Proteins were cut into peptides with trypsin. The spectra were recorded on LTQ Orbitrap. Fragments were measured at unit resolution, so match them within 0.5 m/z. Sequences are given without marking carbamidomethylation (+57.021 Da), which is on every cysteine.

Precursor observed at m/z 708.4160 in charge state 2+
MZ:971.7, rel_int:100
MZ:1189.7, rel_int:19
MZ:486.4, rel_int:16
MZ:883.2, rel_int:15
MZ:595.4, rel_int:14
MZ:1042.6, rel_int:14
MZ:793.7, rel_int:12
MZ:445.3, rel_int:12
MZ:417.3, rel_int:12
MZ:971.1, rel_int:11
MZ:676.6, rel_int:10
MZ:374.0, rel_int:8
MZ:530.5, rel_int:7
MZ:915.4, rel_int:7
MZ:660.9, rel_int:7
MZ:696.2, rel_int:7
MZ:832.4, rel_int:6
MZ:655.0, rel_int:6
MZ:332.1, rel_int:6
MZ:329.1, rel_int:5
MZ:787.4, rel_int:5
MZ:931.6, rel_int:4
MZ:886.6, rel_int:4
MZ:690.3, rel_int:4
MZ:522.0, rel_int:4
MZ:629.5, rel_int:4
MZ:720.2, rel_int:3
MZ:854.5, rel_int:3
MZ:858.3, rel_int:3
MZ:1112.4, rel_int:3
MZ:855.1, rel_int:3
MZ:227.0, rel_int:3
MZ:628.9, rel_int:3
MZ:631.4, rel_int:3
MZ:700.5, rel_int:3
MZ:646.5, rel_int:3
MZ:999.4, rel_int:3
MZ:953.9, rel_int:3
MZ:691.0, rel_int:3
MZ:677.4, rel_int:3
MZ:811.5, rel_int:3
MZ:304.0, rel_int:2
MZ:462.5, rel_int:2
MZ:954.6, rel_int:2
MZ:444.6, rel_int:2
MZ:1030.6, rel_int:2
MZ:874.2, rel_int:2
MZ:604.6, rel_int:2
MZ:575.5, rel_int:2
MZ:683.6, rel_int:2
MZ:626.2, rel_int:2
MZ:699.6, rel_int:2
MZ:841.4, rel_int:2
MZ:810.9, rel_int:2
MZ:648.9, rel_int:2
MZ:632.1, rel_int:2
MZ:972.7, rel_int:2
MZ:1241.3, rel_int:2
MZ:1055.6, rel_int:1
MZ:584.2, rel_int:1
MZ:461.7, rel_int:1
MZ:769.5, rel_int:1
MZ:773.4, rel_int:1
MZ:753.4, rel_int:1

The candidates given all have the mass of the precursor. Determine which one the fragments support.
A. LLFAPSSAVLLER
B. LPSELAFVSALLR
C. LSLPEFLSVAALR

Answer: A, LLFAPSSAVLLER.

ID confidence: secure
Annotation: 971.7: y9, 1189.7: y11, 486.4: y9²⁺, 595.4: y11²⁺, 1042.6: y10, 445.3: b4, 417.3: y3, 530.5: y4, 886.6: b9, 522.0: y10²⁺, 227.0: b2, 700.5: y6, 304.0: y2, 954.6: y9-NH3, 972.7: y9 13C